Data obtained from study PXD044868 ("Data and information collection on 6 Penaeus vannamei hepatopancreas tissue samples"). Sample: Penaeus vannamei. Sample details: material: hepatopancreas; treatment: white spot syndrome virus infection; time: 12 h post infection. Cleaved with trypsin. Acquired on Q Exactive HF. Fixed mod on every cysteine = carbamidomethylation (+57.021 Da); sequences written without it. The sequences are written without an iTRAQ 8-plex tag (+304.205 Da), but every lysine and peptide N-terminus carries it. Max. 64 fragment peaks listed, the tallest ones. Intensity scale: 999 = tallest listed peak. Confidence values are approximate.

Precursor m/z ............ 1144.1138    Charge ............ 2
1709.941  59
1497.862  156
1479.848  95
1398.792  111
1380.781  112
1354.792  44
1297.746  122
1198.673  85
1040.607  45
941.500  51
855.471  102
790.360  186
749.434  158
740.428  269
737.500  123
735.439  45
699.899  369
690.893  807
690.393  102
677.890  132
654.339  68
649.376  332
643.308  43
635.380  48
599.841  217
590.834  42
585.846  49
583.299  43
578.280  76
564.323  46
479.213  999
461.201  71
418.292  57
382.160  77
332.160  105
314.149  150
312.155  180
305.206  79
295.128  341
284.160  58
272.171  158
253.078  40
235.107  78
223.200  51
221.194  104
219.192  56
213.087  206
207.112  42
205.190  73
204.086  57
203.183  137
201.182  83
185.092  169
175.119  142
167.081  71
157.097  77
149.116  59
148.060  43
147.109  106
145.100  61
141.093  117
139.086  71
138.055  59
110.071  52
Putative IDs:
- KSSESAVTVPDVPSFE, probability 0.99
PTMs: only the fixed ones; Molecular formula: C87[13C]14H163N23[15N]2O34; Monoisotopic mass: 2286.2205 Da; Precursor mass error: -3.2 ppm; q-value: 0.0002; Observed mass: 2286.213 Da; Stretches of unproven order: S2-E4, S5-A6, P10-D11
Identified fragments: y1 at 148.060; int(PS-CO) at 157.097; int(PS-H2O) at 167.081; int(PS) at 185.092; int(SF-CO) at 207.112; int(PD) at 213.087; int(SF) at 235.107; int(VPS) at 284.160; y2 at 295.128; int(VPD) at 312.155; int(PSF-H2O) at 314.149; int(PSF) at 332.160; y3 at 382.160; y4-H2O at 461.201; y4 at 479.213; y5 at 578.280; b8-H2O(2+) at 690.893; b8(2+) at 699.899; b1 at 737.500; b9-H2O(2+) at 740.428; b9(2+) at 749.434; y7 at 790.360; b11(2+) at 855.471; b4 at 1040.607; b6 at 1198.673; b7 at 1297.746; b8-H2O at 1380.781; b8 at 1398.792; b9-H2O at 1479.848; b9 at 1497.862; b11 at 1709.941